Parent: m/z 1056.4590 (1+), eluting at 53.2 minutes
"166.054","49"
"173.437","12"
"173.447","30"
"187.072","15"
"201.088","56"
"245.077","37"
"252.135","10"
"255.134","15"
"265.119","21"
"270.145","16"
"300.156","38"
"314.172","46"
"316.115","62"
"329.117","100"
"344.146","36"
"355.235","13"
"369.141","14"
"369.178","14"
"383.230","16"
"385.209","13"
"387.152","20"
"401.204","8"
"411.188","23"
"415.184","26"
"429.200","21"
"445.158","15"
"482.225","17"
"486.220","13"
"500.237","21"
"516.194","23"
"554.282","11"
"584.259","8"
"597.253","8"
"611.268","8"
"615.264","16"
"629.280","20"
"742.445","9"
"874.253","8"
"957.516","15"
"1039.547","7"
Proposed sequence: AEIADEVYM(ox), high
Theoretical neutral mass: 1055.4481 Da; Bonds covered: 7 of 8; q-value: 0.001; Residues the ladder does not order: A1-E2
Peak annotations:
- 166.05: y1+
- 329.12: y2+
- 201.09: b2+
- 314.17: b3+
- 385.21: b4+
- 500.24: b5+
- 629.28: b6+
- 265.12: y2-CH4SO+
- 482.23: b5-H2O+
- 611.27: b6-H2O+
- 300.16: internal-IAD
- 316.12: internal-ADE
- 344.15: internal-DEV
- 415.18: internal-ADEV
- 429.20: internal-EIAD

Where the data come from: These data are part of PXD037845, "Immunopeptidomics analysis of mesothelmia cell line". The sample originates from Homo sapiens. The spectra come from peptides that were not subjected to protease digestion. Acquisition was done on Orbitrap Fusion.